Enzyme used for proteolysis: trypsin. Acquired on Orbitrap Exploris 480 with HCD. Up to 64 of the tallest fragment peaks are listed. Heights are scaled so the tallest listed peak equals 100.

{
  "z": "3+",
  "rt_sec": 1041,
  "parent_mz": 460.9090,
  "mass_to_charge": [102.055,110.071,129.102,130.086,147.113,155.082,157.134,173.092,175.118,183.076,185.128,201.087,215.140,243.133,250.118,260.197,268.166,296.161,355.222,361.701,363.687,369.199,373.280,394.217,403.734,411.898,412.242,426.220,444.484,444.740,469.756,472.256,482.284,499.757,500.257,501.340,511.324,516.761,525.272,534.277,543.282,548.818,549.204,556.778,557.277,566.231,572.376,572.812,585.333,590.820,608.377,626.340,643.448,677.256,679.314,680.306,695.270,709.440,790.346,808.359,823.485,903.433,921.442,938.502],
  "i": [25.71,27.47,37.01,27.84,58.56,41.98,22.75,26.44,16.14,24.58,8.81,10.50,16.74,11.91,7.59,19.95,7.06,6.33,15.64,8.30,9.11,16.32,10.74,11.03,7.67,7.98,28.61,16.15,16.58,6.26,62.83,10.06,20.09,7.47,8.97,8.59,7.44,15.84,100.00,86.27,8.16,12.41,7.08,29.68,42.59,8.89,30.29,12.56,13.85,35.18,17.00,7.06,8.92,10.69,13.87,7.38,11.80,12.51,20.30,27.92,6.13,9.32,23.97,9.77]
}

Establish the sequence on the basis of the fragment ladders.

Precursor m/z 460.9090 at 3+ works out to 1379.705 Da neutral mass.

y series read C-terminus first; origin at water plus a proton (19.018):
y1 147.113: +128.095 = K
y2 260.197: +113.084 = L/I
y3 373.280: +113.083 = L/I
y4 501.340: +128.060 = Q
y5 572.376: +71.036 = A
y6 709.440: +137.064 = H
y7 823.485: +114.045 = N
y8 938.502: +115.017 = D
Between the last y ion and the whole peptide (MH+): 442.21 = unidentified residues

These singly charged ions give only part of the sequence: {442.21}DNHAQLLK. Any L could be I.

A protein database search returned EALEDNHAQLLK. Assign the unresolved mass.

EALE weighs 442.206, for the gap of 442.21.
Whole peptide: calculated 1379.704 Da, measured 1379.705.

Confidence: 0.99
Interpreted peaks: 525.272: y9-H2O²⁺ | 534.277: y9²⁺ | 469.756: y8²⁺ | 147.113: y1 | 129.102: y1-H2O | 590.820: y10²⁺ | 572.376: y5 | 412.242: y7²⁺ | 130.086: y1-NH3 | 110.071: imm(H) | 173.092: a2 | 102.055: a1 | 183.076: b2-H2O | 157.134: internal AL-CO | 260.197: y2 | 215.140: internal LE-CO | 355.222: y6²⁺ | 709.440: y6 | 243.133: internal LE | 394.217: y10³⁺ | 373.280: y3 | 201.087: b2 | 938.502: y8 | 185.128: internal AL | 501.340: y4 | 403.734: y7-NH3²⁺ | 626.340: y11²⁺ | 296.161: b3-H2O | 823.485: y7